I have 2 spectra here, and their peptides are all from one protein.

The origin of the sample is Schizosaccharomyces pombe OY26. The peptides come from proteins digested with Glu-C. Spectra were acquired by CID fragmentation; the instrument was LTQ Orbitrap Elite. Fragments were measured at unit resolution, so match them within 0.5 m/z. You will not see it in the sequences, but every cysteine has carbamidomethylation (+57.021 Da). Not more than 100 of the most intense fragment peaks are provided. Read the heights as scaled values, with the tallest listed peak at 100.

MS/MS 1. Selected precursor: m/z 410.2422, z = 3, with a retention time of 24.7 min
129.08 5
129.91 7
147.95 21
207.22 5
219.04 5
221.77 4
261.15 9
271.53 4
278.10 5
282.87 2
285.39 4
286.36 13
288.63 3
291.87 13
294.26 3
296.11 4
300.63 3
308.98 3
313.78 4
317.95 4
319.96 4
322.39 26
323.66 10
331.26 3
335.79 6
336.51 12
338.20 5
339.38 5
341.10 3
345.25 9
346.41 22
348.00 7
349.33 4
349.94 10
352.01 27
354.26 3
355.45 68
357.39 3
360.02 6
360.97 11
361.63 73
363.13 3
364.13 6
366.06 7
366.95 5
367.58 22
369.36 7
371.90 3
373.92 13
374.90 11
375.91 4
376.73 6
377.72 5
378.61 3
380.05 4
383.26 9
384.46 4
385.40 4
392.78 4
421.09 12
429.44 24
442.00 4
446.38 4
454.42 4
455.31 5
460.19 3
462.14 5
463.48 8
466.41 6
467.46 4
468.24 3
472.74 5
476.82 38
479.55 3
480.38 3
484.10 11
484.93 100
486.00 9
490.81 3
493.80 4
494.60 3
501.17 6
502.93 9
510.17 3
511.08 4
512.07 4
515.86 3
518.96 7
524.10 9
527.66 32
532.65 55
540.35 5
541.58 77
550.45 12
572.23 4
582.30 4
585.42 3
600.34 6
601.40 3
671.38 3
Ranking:
- RERQKAAKLE (99%)
Marked peaks: 147.95 = y1; 261.15 = y2; 323.66 = b8^3+; 349.94 = b5^2+; 361.63 = b9^3+; 421.09 = b7^2+; 460.19 = y4; 484.93 = b8^2+; 541.58 = b9^2+

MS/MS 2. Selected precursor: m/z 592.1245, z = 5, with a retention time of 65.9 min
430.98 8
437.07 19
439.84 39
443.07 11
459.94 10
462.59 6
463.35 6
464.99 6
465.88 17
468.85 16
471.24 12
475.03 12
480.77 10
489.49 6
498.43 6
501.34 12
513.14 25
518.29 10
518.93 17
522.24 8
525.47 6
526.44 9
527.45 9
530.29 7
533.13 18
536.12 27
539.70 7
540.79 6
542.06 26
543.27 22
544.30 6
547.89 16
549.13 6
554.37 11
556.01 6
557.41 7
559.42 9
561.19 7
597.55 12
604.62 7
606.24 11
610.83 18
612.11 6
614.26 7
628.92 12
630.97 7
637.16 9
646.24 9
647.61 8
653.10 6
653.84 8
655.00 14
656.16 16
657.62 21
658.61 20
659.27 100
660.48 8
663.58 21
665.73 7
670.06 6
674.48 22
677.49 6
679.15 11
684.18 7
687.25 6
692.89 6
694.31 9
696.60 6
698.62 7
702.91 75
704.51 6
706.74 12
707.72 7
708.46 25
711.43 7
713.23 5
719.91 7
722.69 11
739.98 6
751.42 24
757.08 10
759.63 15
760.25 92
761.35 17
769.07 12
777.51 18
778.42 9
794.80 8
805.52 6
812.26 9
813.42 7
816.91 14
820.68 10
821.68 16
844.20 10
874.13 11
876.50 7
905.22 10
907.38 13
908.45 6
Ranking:
- KTTPGEKKVLQDLDSPALKSYNPKAVE (99%)
Marked peaks: 614.26 = b6; 659.27 = y12^2+; 663.58 = b12^2+ or y18^3+; 760.25 = y14^2+; 777.51 = b14^2+; 874.13 = y16^2+; 905.22 = b17^2+; 907.38 = y8; 908.45 = y8 M+1

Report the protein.
Valine--tRNA ligase (vas2, O75005).

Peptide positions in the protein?
RERQKAAKLE (32-41), KTTPGEKKVLQDLDSPALKSYNPKAVE (77-103).

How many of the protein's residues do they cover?
Coverage 4% (37/980 residues).